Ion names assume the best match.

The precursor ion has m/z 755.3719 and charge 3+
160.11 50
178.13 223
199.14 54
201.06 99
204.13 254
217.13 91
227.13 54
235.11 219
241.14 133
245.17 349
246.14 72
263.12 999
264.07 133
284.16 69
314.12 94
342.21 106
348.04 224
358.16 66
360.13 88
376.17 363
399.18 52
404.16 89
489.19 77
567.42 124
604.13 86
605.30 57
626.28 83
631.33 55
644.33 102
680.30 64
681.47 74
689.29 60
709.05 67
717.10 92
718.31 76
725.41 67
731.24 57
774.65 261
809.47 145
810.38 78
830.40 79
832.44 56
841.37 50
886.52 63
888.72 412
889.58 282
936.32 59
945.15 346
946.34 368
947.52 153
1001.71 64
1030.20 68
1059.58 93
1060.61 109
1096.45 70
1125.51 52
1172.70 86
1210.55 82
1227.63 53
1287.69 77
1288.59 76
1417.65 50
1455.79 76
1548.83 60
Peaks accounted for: a(1) at 178.13, y(2) at 204.13, a(2) at 235.11, b(4)^2+ or b(2)-18 at 245.17, b(2) at 263.12, y(5)^2+ at 284.16, y(9)-18^3+ or a(3) at 348.04, b(3)-18 at 358.16, b(3) at 376.17, y(4) at 404.16, b(4) at 489.19, y(5) at 567.42, y(11)^2+ at 644.33, y(6) at 680.30, a(5) at 689.29, y(12)^2+ at 709.05, y(13)^2+ at 774.65, y(7) at 809.47, y(7) isotope at 810.38, b(6)-18 at 830.40, y(14)^2+ at 888.72, y(15)^2+ at 945.15, y(8) at 946.34, y(8) isotope at 947.52, y(16)^2+ at 1001.71, y(17)^2+ at 1030.20, y(9) at 1059.58, y(10) at 1172.70, y(11) at 1287.69, y(11) isotope at 1288.59, b(11) at 1455.79
Best hit: [Acetyl]-YGIIC[Nethylmaleimide]MEDLIHEIYTVGK
Assignment confidence: 85%
Competing matches: another sequence or form, probability 15%
Modified residues: acetylation on the N-terminus and N-ethylmaleimide on C5
Elemental formula: C103H158N22O31S2
Calculated monoisotopic mass: 2263.0905 Da
Mass error: +1.5 ppm
Bonds covered: 15 of 17
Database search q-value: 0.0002
Protein: Large ribosomal subunit protein uL30 (RPL7, P18124)
Protein positions: 182-199
Organism: Homo sapiens
Order not shown by the fragments: T15-V16, G17-K18

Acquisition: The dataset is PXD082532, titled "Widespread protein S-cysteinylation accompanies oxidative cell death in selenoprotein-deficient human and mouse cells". The study covers Homo sapiens and Mus musculus. In situ TCA precipitation, lysis with NEM thiol blocking, acetone re-precipitation, in-gel trypsin digestion; C18 nanoLC 130-min gradient, Orbitrap Fusion Lumos with FAIMS (-40/-55/-70 V), DDA with HCD and ion-trap MS2. The sample: extract: in-gel tryptic digest. Proteins were subjected to digestion with trypsin. Instrument: Orbitrap Fusion Lumos (fragmentation by HCD). Fragment tolerance: 0.5 m/z.